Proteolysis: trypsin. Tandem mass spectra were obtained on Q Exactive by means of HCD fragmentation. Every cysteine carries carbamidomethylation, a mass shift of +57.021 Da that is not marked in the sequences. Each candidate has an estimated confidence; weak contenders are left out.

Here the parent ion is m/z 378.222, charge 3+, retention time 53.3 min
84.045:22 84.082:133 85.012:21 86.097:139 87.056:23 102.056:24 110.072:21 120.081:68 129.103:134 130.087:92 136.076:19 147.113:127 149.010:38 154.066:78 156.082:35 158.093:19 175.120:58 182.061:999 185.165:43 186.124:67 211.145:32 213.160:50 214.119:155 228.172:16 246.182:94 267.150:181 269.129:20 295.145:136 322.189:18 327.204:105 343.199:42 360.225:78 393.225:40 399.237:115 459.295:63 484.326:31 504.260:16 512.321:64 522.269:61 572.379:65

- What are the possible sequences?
  RLEIVEAFR
Confidence in the match: confident
Other contenders: none

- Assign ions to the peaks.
  84.045 imm E-H2O, 86.097 imm L/I, 102.056 imm E, 120.081 imm F, 158.093 y(1)-NH3, 175.120 y(1), 322.189 y(2), 393.225 y(3), 399.237 b(3), 484.326 a(4), 504.260 y(4)-H2O, 512.321 b(4), 522.269 y(4)

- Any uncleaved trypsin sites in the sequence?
  1 missed, following R1.

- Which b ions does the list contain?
  b3 and b4.